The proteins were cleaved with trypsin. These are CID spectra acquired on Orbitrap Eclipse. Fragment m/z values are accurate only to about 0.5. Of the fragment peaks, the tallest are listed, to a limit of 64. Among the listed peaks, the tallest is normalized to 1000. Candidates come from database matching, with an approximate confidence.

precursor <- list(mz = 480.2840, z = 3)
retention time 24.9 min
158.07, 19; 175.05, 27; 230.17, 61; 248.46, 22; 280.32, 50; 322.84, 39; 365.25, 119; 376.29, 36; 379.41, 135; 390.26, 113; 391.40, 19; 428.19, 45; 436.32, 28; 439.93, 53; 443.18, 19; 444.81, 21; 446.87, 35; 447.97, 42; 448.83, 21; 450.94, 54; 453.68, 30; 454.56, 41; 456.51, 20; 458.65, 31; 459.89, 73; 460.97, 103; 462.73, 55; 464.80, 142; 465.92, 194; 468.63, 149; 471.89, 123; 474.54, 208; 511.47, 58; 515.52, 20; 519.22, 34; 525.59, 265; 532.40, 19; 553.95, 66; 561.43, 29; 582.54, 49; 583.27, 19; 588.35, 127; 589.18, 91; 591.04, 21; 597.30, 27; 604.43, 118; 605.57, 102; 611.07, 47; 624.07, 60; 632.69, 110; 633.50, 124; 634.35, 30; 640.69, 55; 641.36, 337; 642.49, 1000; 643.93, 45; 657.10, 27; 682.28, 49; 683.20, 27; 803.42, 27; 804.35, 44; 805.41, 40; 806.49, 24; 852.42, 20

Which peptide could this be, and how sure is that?
1. (tmt)-K(tmt)GLYEGTGR (99%)

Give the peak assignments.
175.05  y(1)
379.41  b(3)²⁺
390.26  y(4)
391.40  y(4) M+1
460.97  b(4)²⁺
474.54  precursor-H2O³⁺
519.22  y(5)
525.59  b(5)²⁺
553.95  b(6)²⁺
604.43  b(7)²⁺
632.69  b(8)²⁺
682.28  y(6)
683.20  y(6) M+1
852.42  y(8)

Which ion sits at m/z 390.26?
The m/z 390.26 peak is y(4), meaning the last 4 residues (GTGR), charge 1+.

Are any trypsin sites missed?
1, located after K1.

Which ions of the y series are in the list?
y1, y4, y5, y6 and y8.